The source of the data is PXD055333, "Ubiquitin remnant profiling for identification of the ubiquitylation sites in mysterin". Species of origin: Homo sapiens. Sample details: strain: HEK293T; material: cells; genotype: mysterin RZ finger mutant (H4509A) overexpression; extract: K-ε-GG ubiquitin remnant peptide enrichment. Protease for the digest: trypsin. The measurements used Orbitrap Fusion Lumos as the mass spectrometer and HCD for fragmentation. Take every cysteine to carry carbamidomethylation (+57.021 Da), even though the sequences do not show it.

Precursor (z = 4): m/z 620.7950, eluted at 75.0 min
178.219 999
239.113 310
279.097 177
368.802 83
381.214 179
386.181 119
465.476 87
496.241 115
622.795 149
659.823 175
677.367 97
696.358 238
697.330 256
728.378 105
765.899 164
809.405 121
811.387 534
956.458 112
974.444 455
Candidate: THFGGGK(gg)TTGFGMIYDSLDYAK
Conf.: 90%
Cleavages seen: 8 of 21
Observed mass: 2479.151 Da
Matched peaks:
mz,ion
239.113,b2
279.097,int YD
381.214,y3
386.181,b3
496.241,y4
622.795,b12-H2O^2
696.358,y6
697.330,b13^2
811.387,y7
974.444,y8